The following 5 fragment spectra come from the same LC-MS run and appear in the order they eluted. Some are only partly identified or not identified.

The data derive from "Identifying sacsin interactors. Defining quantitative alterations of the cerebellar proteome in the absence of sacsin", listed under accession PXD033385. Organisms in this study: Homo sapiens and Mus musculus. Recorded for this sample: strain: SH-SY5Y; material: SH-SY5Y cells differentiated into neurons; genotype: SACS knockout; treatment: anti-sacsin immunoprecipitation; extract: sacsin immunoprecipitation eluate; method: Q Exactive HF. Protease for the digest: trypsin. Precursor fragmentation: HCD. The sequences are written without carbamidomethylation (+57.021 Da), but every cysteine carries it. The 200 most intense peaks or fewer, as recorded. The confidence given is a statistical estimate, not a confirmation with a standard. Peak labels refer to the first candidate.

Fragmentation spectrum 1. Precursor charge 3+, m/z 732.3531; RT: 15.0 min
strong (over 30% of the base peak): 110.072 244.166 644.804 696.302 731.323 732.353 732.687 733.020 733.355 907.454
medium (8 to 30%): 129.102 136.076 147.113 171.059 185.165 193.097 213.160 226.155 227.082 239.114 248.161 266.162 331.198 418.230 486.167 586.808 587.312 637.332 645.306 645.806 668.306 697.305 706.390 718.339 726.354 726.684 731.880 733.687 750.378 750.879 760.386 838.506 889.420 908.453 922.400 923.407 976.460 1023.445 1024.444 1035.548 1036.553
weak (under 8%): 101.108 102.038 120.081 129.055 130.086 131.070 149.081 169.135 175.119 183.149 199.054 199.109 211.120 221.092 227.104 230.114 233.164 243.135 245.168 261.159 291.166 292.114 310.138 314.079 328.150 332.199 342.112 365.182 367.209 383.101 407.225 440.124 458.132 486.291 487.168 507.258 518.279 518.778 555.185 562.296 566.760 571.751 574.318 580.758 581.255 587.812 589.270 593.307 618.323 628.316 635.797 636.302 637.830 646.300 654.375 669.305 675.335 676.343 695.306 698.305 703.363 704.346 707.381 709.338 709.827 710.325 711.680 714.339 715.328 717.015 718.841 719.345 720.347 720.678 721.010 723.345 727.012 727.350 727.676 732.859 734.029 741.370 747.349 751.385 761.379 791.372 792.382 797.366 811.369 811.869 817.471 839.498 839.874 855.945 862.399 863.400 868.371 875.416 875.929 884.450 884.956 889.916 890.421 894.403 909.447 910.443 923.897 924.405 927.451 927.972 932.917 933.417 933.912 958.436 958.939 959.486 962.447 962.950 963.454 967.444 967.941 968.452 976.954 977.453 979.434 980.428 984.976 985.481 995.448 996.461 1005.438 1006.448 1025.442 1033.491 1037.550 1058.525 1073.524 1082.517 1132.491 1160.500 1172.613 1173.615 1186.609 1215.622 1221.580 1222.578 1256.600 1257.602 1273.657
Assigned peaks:
mz,ion
147.113,y1
244.166,y2
331.198,y3
418.230,y4
574.318,y6
703.363,y7
760.386,y8
907.454,y9
1035.548,y10
518.279,y10²⁺
1172.613,y11
586.808,y11²⁺
1273.657,y12
637.332,y12²⁺
750.378,y14²⁺
342.112,b3
486.167,b5
696.302,b7
922.400,b9
1023.445,b10
1160.500,b11
580.758,b11²⁺
644.804,b12²⁺
718.339,b13²⁺
811.369,b15²⁺
839.874,b16²⁺
889.420,b17²⁺
129.102,y1-H2O
130.086,y1-NH3
226.155,y2-H2O
741.370,y14-H2O²⁺
227.082,b2-H2O
1005.438,b10-H2O
571.751,b11-H2O²⁺
635.797,b12-H2O²⁺
709.338,b13-H2O²⁺
709.827,b13-NH3²⁺
967.444,b19-H2O²⁺
668.306,a7
894.403,a9
995.448,a10
726.354,prec-H2O³⁺
732.353,prec³⁺
199.109,internal PE-CO
211.120,internal TH-CO
227.104,internal PE
239.114,internal TH
266.162,internal HK
310.138,internal PET-H2O
328.150,internal PET
367.209,internal THK
593.307,internal PETHK
101.108,imm K
110.072,imm H
120.081,imm F
245.168,y2 13C
332.199,y3 13C
487.168,b5 13C
518.778,y10²⁺ 13C
581.255,b11²⁺ 13C
587.312,y11²⁺ 13C
587.812,y11²⁺ 13C2
636.302,b12-H2O²⁺ 13C
637.830,y12²⁺ 13C
645.306,b12²⁺ 13C
645.806,b12²⁺ 13C2
669.305,a7 13C
697.305,b7 13C
698.305,b7 13C2
718.841,b13²⁺ 13C
719.345,b13²⁺ 13C2
726.684,prec-H2O³⁺ 13C
727.012,prec-H2O³⁺ 13C2
727.350,prec-H2O³⁺ 13C3
732.687,prec³⁺ 13C
733.020,prec³⁺ 13C2
733.355,prec³⁺ 13C3
750.879,y14²⁺ 13C
751.385,y14²⁺ 13C2
811.869,b15²⁺ 13C
889.916,b17²⁺ 13C
890.421,b17²⁺ 13C2
908.453,y9 13C
923.407,b9 13C
924.405,b9 13C2
967.941,b19-H2O²⁺ 13C
1006.448,b10-H2O 13C
1024.444,b10 13C
1025.442,b10 13C2
1036.553,y10 13C
1037.550,y10 13C2
1173.615,y11 13C
Interpretation: M[+15.9949]PD[-18.0106]SGPLPETHKFGEGVSSPK [favoured]; MP[+15.9949]D[-18.0106]SGPLPETHKFGEGVSSPK [outside chance]

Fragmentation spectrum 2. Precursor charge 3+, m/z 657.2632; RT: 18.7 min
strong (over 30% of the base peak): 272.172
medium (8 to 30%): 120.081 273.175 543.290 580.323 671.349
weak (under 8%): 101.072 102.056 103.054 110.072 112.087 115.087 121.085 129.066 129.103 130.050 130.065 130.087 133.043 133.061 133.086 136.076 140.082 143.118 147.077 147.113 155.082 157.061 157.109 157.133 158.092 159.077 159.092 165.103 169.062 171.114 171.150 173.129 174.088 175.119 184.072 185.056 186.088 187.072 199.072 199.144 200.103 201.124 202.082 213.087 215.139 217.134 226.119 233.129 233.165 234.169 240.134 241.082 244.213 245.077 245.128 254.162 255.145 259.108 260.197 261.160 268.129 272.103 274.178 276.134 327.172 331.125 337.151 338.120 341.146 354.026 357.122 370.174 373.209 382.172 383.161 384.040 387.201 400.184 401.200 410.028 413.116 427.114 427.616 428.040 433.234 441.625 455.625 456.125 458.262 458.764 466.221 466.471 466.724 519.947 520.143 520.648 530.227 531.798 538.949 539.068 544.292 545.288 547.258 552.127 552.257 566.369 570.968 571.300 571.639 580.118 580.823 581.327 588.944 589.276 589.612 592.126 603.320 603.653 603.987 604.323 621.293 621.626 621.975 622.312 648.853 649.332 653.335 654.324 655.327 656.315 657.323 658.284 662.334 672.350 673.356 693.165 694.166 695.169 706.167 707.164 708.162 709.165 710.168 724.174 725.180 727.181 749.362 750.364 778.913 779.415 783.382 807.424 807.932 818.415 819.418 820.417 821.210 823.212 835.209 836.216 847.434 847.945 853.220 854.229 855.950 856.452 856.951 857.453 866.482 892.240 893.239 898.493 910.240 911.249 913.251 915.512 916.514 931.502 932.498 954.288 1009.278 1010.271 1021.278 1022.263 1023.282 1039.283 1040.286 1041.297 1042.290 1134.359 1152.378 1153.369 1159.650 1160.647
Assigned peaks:
mz,ion
175.119,y1
272.172,y2
387.201,y3
543.290,y5
671.349,y6
818.415,y7
931.502,y8
202.082,b2
384.040,b3
724.174,b6
853.220,b7
910.240,b8
1039.283,b9
1152.378,b10
157.109,y1-H2O
158.092,y1-NH3
254.162,y2-H2O
255.145,y2-NH3
370.174,y3-NH3
653.335,y6-H2O
654.324,y6-NH3
327.172,y6-H2O²⁺
401.200,y7-NH3²⁺
184.072,b2-H2O
185.056,b2-NH3
592.126,b5-NH3
706.167,b6-H2O
835.209,b7-H2O
1021.278,b9-H2O
1022.263,b9-NH3
1134.359,b10-H2O
174.088,a2
159.077,internal EG-CO
169.062,internal EG-H2O
186.088,internal QG
187.072,internal EG
213.087,internal DP
226.119,internal PQ
233.165,internal LF-CO
245.077,internal DE
261.160,internal LF
276.134,internal FQ
341.146,internal PQD
400.184,internal QGVD
101.072,imm Q
102.056,imm E
112.087,imm R-NH3
120.081,imm F
121.085,imm F 13C
234.169,internal LF-CO 13C
273.175,y2 13C
274.178,y2 13C2
544.292,y5 13C
655.327,y6-NH3 13C
672.350,y6 13C
673.356,y6 13C2
707.164,b6-H2O 13C
708.162,b6-H2O 13C2
725.180,b6 13C
819.418,y7 13C
820.417,y7 13C2
854.229,b7 13C
911.249,b8 13C
932.498,y8 13C
1040.286,b9 13C
1041.297,b9 13C2
Interpretation: NSEPQDEGELFQGVDPR with an iron(III) ion in place of three protons (+52.911 Da); the site is not settled [probable]

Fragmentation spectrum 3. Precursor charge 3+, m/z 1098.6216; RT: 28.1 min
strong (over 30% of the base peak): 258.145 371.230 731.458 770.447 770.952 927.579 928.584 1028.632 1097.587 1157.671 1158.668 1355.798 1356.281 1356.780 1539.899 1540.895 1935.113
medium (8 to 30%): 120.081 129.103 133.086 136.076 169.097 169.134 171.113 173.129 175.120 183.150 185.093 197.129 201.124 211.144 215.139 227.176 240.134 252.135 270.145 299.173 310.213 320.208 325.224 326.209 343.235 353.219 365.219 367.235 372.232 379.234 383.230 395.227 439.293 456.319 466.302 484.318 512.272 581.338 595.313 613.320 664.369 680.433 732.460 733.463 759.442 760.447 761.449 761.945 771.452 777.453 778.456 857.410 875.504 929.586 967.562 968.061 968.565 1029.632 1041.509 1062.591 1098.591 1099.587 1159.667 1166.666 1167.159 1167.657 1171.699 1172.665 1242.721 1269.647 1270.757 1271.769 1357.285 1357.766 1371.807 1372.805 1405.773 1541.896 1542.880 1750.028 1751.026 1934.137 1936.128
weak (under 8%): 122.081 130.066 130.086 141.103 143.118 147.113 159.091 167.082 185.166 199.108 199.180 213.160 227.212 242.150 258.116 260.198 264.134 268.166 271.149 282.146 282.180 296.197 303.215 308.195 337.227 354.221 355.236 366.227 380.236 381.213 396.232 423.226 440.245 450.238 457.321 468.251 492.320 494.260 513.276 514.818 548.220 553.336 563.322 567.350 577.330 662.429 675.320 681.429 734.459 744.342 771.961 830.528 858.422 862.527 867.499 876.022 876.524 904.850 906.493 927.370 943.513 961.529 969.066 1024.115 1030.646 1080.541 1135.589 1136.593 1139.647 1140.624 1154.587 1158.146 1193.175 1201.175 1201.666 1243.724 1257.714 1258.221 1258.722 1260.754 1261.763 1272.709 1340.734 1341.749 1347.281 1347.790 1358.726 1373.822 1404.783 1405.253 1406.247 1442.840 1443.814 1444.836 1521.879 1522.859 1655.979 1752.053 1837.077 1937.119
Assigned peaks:
mz,ion
147.113,y1
1542.880,y14
1655.979,y15
171.113,b2
242.150,b3
1521.879,b13
761.449,b13²⁺
1750.028,b15
875.504,b15²⁺
1935.113,b17
129.103,y1-H2O
130.086,y1-NH3
1340.734,y12-NH3
1242.721,b22-H2O²⁺
1357.766,b24-H2O²⁺
143.118,a2
761.945,b13²⁺ 13C
1751.026,b15 13C
1936.128,b17 13C
1937.119,b17 13C2
Interpretation: GLAHLHIHHVIHRDIKGQNVLLTENAEVK isolated at M+2 [outside chance]

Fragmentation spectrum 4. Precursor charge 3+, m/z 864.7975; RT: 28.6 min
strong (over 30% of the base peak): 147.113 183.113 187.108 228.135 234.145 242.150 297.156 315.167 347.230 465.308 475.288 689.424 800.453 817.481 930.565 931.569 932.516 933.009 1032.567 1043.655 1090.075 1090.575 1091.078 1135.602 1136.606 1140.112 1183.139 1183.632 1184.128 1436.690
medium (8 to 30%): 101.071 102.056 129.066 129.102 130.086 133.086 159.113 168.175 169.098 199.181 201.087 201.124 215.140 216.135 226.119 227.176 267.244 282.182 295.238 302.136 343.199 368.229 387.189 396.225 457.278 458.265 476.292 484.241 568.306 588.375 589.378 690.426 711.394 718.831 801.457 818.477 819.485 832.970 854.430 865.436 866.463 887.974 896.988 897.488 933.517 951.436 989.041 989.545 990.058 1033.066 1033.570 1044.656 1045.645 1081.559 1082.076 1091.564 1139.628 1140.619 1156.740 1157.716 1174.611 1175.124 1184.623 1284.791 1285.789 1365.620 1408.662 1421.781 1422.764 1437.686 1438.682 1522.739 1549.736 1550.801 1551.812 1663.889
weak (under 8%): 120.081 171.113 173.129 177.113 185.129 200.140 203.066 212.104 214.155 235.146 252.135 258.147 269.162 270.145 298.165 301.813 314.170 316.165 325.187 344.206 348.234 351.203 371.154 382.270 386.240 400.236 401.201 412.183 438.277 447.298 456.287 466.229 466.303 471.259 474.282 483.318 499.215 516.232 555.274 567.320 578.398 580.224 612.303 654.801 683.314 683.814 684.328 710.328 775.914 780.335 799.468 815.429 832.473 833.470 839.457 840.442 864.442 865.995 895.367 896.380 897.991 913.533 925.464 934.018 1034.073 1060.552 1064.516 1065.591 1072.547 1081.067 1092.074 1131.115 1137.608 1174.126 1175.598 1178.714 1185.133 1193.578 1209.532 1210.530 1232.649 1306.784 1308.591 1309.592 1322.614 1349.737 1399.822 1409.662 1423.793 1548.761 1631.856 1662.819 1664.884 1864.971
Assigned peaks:
mz,ion
147.113,y1
234.145,y2
347.230,y3
475.288,y4
588.375,y5
689.424,y6
817.481,y7
930.565,y8
1043.655,y9
1156.740,y10
1284.791,y12
832.473,y15²⁺
896.988,y16²⁺
932.516,y17²⁺
989.041,y18²⁺
1032.567,y19²⁺
1090.075,y20²⁺
1183.139,y22²⁺
129.066,b2
228.135,b3
315.167,b4
1308.591,b13
1365.620,b14
1549.736,b16
1662.819,b17
129.102,y1-H2O
130.086,y1-NH3
216.135,y2-H2O
457.278,y4-H2O
458.265,y4-NH3
799.468,y7-H2O
800.453,y7-NH3
400.236,y7-H2O²⁺
913.533,y8-NH3
887.974,y16-H2O²⁺
1081.067,y20-H2O²⁺
1081.559,y20-NH3²⁺
1174.126,y22-H2O²⁺
1174.611,y22-NH3²⁺
297.156,b4-H2O
396.225,b5-H2O
101.071,a2
200.140,a3
159.113,internal VS-CO
169.098,internal VS-H2O
171.113,internal AV
173.129,internal SL-CO
183.113,internal SL-H2O
185.129,internal LA
187.108,internal VS
199.181,internal LL-CO
201.087,internal AE
201.124,internal SL
203.066,internal DS
214.155,internal LQ-CO
215.140,internal TL
227.176,internal LL
242.150,internal LQ
258.147,internal AVS
302.136,internal SVD
314.170,internal LAE
325.187,internal LQT-H2O
343.199,internal LQT
387.189,internal DSLA
401.201,internal VSVD
471.259,internal QTLQ
102.056,imm E
235.146,y2 13C
348.234,y3 13C
476.292,y4 13C
589.378,y5 13C
690.426,y6 13C
801.457,y7-NH3 13C
818.477,y7 13C
819.485,y7 13C2
897.488,y16²⁺ 13C
897.991,y16²⁺ 13C2
931.569,y8 13C
933.009,y17²⁺ 13C
933.517,y17²⁺ 13C2
934.018,y17²⁺ 13C3
989.545,y18²⁺ 13C
1033.066,y19²⁺ 13C
1033.570,y19²⁺ 13C2
1034.073,y19²⁺ 13C3
1044.656,y9 13C
1090.575,y20²⁺ 13C
1091.078,y20²⁺ 13C2
1183.632,y22²⁺ 13C
1184.128,y22²⁺ 13C2
1184.623,y22²⁺ 13C3
1285.789,y12 13C
1309.592,b13 13C
Interpretation: GAVSVDSLAELEDGALLLQTLQLSK with a sodium ion in place of a proton (+21.982 Da) (unlocalised) [probable]

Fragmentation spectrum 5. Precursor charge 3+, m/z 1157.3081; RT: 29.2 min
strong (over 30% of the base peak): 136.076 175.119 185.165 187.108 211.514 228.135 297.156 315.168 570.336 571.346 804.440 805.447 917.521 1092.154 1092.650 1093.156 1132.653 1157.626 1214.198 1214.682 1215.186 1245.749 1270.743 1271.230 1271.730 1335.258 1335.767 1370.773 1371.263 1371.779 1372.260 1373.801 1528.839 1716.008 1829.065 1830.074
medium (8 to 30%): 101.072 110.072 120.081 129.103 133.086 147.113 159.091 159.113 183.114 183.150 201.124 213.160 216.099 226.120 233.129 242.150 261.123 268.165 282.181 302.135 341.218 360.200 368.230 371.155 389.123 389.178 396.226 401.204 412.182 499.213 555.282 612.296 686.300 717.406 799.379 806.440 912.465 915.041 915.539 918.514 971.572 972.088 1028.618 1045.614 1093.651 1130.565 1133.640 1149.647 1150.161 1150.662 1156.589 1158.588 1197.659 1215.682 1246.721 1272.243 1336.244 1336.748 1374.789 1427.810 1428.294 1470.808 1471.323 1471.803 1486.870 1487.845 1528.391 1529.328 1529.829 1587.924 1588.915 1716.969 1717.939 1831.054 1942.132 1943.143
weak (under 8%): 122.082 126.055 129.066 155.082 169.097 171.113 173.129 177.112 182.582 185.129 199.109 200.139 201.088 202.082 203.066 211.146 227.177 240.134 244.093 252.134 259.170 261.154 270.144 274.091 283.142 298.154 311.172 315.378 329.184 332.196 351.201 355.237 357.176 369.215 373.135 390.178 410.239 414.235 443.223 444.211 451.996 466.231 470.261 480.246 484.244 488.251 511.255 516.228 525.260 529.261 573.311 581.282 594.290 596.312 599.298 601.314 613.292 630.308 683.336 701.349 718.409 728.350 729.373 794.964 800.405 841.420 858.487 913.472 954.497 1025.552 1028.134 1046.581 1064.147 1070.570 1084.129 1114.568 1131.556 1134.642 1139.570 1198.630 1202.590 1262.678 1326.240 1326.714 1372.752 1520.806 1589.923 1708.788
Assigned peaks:
mz,ion
175.119,y1
360.200,y3
570.336,y5
717.406,y6
804.440,y7
917.521,y8
1045.614,y9
1132.653,y10
1245.749,y11
1373.801,y12
1486.870,y13
1587.924,y14
1716.008,y15
858.487,y15²⁺
1829.065,y16
915.041,y16²⁺
1942.132,y17
971.572,y17²⁺
1028.134,y18²⁺
1092.154,y20²⁺
1149.647,y21²⁺
1214.198,y22²⁺
1270.743,y23²⁺
1335.258,y24²⁺
1370.773,y25²⁺
1470.808,y27²⁺
129.066,b2
228.135,b3
315.168,b4
414.235,b5
529.261,b6
729.373,b8
800.405,b9
1326.240,y24-H2O²⁺
1326.714,y24-NH3²⁺
297.156,b4-H2O
396.226,b5-H2O
511.255,b6-H2O
101.072,a2
200.139,a3
159.113,internal VS-CO
169.097,internal VS-H2O
171.113,internal AV
173.129,internal SL-CO
183.114,internal SL-H2O
183.150,internal PI-CO
185.129,internal LA
187.108,internal VS
201.088,internal AE
201.124,internal SL
203.066,internal DS
211.146,internal PI
227.177,internal LL
242.150,internal LQ
244.093,internal DGA
268.165,internal PIG
302.135,internal SVD
311.172,internal QLS-H2O
329.184,internal QLS
355.237,internal LLQ
357.176,internal DGAL
373.135,internal EDGA
401.204,internal VSVD
120.081,imm F
718.409,y6 13C
805.447,y7 13C
915.539,y16²⁺ 13C
1092.650,y20²⁺ 13C
1093.156,y20²⁺ 13C2
1093.651,y20²⁺ 13C3
1335.767,y24²⁺ 13C
1371.263,y25²⁺ 13C
1588.915,y14 13C
1589.923,y14 13C2
1830.074,y16 13C
1943.143,y17 13C
Interpretation: GAVSVDSLAELEDGALLLQTLQLSKISFPIGQR isolated at M+1 [secure]